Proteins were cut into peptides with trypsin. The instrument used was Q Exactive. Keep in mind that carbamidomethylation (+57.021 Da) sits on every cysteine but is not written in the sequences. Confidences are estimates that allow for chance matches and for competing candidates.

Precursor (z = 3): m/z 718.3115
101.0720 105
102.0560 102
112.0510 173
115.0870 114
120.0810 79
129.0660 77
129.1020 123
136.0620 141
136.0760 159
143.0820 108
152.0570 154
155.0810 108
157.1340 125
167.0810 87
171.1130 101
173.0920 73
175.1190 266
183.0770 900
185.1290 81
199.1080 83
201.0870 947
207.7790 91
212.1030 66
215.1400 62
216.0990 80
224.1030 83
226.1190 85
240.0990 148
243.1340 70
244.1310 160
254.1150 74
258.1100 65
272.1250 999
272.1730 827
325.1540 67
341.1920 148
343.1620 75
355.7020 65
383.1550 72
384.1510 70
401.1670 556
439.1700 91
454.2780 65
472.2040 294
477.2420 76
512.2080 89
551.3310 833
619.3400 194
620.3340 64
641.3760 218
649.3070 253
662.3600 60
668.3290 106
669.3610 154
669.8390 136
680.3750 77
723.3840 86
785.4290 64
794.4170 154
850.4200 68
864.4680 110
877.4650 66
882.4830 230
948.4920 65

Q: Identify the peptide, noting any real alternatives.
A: (ac)-SAAEAIEQSNAM(ox)NEPIS(ph)PR
Posterior probability: 0.99
Alternative assignments: none

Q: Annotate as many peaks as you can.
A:
* 101.0720 = immonium Q
* 102.0560 = a1
* 115.0870 = int. AA-CO
* 143.0820 = int. AA
* 157.1340 = int. AI-CO
* 173.0920 = a2
* 175.1190 = y1
* 183.0770 = b2-H2O
* 185.1290 = int. AI
* 201.0870 = b2
* 215.1400 = int. IE-CO
* 216.0990 = int. QS
* 240.0990 = int. EQ-H2O
* 243.1340 = int. IE
* 244.1310 = a3
* 254.1150 = b3-H2O
* 258.1100 = int. EQ
* 272.1250 = b3
* 272.1730 = y2
* 325.1540 = y5 2+
* 341.1920 = y3-H3PO4
* 343.1620 = int. AAEA
* 383.1550 = b4-H2O
* 401.1670 = b4
* 439.1700 = y3
* 454.2780 = y4-H3PO4
* 472.2040 = b5
* 551.3310 = y5-H3PO4
* 649.3070 = y5
* 680.3750 = y6-H3PO4
* 794.4170 = y7-H3PO4

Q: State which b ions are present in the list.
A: b2, b3, b4 and b5.

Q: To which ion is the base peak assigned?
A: The peak at m/z 272.1250 comes from b3, that is, the first 3 residues (SAA), charge 1+.

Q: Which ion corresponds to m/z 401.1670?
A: m/z 401.1670 represents b4, namely the first 4 residues (SAAE), charge 1+.